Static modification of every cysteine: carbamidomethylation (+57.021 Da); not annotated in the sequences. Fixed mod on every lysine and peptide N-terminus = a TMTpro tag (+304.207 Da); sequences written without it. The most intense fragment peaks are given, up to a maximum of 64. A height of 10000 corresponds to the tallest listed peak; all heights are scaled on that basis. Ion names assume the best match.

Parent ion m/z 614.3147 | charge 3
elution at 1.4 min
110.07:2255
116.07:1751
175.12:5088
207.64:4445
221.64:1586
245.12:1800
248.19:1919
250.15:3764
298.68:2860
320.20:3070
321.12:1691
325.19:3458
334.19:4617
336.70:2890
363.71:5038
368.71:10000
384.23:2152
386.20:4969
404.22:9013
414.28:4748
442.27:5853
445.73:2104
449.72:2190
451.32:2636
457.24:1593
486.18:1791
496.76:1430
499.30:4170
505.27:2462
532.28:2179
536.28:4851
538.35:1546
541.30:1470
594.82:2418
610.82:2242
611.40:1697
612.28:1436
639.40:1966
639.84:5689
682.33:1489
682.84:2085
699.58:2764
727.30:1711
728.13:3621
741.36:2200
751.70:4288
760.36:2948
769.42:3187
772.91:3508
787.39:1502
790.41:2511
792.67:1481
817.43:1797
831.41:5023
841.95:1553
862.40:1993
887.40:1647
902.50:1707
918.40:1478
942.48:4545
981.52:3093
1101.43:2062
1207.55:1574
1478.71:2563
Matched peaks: 110.07 [immonium H], 175.12 [y1], 221.64 [b1²⁺], 245.12 [y2-NH3], 250.15 [b2²⁺], 298.68 [b3²⁺], 325.19 [b4-H2O²⁺], 334.19 [b4²⁺], 368.71 [b5-H2O²⁺], 404.22 [y4], 414.28 [a1], 442.27 [b1], 496.76 [b8-H2O²⁺], 499.30 [b2], 532.28 [y6], 541.30 [b9²⁺], 682.33 [b12-NH3²⁺], 682.84 [b12-NH3²⁺+i], 760.36 [y8], 790.41 [b15²⁺], 831.41 [y9]
Possible identities:
1. HGPASAANANNAGAASR (0.99)
Molecular formula: C68[13C]7H122N26[15N]2O26; Calculated mass: 1839.9261 Da; Error: -2.1 ppm; Cleavages seen: 10 of 16; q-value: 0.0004; Protein match: V-set and transmembrane domain-containing protein 2B (VSTM2B, A6NLU5); Location: 174-190; Measured neutral mass: 1839.922 Da; Stretches of unproven order: S5-N8, A12-G13

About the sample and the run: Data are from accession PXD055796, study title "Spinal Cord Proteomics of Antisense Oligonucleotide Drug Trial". The sample comes from Homo sapiens. Conditions of this sample: run type: fraction series; material: spinal cord tissue; extract: high-pH reversed-phase peptide fraction; fraction: 56. Protein digestion was performed with trypsin. Spectra were recorded on Orbitrap Astral using HCD fragmentation.